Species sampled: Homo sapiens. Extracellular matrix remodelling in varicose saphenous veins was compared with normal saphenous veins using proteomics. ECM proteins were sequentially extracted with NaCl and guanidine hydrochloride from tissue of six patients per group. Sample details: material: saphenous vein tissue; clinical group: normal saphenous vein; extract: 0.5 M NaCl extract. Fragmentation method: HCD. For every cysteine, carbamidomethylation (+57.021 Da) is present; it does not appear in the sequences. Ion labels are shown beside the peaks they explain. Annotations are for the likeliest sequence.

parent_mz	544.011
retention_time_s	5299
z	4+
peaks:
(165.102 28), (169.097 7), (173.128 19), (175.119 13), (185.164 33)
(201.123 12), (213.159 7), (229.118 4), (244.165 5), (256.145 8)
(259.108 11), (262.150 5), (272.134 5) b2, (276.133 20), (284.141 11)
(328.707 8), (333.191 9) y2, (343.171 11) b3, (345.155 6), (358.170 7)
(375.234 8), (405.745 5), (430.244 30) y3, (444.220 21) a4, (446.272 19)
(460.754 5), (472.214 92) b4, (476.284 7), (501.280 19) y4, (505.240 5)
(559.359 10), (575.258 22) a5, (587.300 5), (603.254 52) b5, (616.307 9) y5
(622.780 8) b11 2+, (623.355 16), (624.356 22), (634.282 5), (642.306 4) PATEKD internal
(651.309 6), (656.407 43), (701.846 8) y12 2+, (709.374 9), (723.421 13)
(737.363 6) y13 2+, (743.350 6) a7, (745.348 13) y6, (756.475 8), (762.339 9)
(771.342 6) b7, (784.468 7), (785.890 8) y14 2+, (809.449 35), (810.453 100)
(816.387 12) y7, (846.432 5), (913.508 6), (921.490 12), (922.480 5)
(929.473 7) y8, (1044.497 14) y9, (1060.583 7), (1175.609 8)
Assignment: RDAEMPATEKDLAEDAPWK, 0.99
Modifications: none
Monoisotopic mass: 2172.0157 Da
Intensity explained: 38%
Source protein: Filamin-A (FLNA, P21333)
Position in protein: 24-42
Order not shown by the fragments: R1-D2, T8-K10, W18-K19